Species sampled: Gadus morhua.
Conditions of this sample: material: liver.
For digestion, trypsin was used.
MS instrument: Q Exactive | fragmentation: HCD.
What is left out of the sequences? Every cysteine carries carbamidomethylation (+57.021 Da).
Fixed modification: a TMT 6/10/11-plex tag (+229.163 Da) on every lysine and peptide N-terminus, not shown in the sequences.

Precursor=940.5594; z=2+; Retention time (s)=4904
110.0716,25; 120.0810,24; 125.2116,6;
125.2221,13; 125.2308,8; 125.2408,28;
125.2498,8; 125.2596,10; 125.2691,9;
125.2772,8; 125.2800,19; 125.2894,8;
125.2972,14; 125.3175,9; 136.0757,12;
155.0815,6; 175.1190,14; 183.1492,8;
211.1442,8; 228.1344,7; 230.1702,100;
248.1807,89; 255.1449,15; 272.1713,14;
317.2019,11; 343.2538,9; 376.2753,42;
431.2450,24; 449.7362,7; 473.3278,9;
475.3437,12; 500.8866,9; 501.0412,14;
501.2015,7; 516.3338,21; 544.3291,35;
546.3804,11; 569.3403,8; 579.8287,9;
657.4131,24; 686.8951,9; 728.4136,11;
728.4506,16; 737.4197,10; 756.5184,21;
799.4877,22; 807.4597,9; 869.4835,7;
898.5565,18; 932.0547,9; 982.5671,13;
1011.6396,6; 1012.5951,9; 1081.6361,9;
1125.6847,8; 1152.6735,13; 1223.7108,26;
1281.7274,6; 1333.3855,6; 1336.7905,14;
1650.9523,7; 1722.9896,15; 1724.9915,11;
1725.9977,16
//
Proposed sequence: SNLIAAVLATQPSIPR (99%)
Modifications: only the fixed ones
Error: -2.7 ppm
Intensity explained: 42%
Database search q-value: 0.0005
Species: Gadus morhua
Neutral mass: 1879.104 Da
Stretches of unproven order: A9-Q11, P12-I14
Peak labels: 230.1702 whole tag | 544.3291 b3 | 1223.7108 y12 | 431.2450 b2 | 657.4131 b4 | 799.4877 b6 | 516.3338 a3 | 898.5565 b7 | 728.4506 b5 | 255.1449 y2-NH3 | 1336.7905 y13 | 175.1190 y1 | 272.1713 y2 | 1152.6735 y11 | 982.5671 y9 | 317.2019 b1 | 1081.6361 y10 | 932.0547 precursor-NH3^2+ | 569.3403 y5 | 869.4835 y8 | 1011.6396 b8